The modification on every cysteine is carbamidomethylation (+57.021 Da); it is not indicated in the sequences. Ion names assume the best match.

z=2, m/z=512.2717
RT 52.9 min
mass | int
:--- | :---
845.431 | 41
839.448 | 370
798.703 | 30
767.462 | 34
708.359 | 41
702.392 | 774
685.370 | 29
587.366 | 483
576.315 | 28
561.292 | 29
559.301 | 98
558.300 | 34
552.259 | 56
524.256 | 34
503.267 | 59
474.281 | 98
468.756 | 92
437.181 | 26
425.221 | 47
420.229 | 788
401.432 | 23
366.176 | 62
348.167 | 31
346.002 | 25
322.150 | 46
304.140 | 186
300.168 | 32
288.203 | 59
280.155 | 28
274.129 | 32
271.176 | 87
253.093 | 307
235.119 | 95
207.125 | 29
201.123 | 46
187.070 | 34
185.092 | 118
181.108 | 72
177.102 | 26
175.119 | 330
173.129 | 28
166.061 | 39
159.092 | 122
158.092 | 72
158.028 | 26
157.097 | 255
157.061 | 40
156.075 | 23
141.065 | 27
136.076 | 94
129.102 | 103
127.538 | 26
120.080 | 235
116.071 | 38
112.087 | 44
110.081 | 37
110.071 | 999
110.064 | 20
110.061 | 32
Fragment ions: 175.119 [y1 +R], 288.203 [y2 +L], 474.281 [y3 +W], 587.366 [y4 +L], 702.392 [y5 +D], 839.448 [y6 +H], 420.229 [y6²⁺], 468.756 [y7²⁺ +P], 185.092 [b2 +SP], 322.150 [b3 +H], 437.181 [b4 +D], 158.092 [y1-NH3], 271.176 [y2-NH3], 685.370 [y5-NH3], 304.140 [b3-H2O], 157.097 [a2], 503.267 [precursor-H2O²⁺], 207.125 [int PH-CO], 235.119 [int PH], 253.093 [int HD], 300.168 [int LW], 366.176 [int HDL], 552.259 [int HDLW], 110.071 [immonium H], 112.087 [immonium R-NH3], 159.092 [immonium W]
Plausible peptides:
1) SPHDLWLR	confident, 99%
Mass error: -0.9 ppm; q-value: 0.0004; Order taken from the database: none

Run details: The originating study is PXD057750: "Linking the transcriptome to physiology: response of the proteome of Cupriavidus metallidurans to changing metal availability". Sample species: Cupriavidus metallidurans CH34. Digest: trypsin. MS instrument: Orbitrap Exploris 480 | fragmentation: HCD.